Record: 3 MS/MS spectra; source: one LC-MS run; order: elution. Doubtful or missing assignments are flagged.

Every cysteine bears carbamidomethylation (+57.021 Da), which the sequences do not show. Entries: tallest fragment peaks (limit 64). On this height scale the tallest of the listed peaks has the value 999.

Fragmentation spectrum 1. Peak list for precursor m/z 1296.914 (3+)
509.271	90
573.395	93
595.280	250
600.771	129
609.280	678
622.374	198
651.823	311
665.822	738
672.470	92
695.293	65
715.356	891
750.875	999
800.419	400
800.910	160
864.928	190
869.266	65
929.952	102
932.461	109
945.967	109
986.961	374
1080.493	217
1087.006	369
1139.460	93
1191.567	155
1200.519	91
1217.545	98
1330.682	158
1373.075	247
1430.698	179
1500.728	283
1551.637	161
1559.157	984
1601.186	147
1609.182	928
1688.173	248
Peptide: no confident match

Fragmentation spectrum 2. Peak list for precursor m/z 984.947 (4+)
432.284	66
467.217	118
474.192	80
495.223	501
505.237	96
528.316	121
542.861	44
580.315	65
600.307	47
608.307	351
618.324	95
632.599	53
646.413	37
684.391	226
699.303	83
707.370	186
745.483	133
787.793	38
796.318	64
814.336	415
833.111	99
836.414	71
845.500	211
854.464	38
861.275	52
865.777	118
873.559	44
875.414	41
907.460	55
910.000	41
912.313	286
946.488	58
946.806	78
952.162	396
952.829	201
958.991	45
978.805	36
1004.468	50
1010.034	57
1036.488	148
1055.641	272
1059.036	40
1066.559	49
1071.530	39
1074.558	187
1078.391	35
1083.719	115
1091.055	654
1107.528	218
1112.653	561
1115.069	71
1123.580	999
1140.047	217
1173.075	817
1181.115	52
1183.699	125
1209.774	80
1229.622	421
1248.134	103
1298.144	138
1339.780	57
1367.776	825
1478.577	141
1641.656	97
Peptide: not identified

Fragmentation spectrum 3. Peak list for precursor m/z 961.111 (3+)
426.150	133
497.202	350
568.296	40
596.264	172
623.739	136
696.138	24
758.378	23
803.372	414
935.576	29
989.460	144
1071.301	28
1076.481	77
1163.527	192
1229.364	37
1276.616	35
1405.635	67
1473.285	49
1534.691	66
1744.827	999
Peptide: AGVQPGTFDGVLMDLGCSSMQLDTPER [tentative, 60%]
Annotated peaks:
758.378,b(8)
989.460,y(8)
1163.527,y(10)
1405.635,y(26)(2+)

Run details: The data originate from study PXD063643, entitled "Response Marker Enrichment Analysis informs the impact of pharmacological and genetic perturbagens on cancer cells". Origin (species): Homo sapiens. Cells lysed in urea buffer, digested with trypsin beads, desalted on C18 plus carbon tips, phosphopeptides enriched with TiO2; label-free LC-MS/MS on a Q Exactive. Experimental condition: strain: MV4-11; material: acute myeloid leukaemia cell line cells; health: acute myeloid leukaemia; treatment: cytarabine; dose: 2 µM; time: 2 h; extract: phosphopeptide enrichment (TiO2). Cleaved with trypsin. Acquisition instrument: Q Exactive.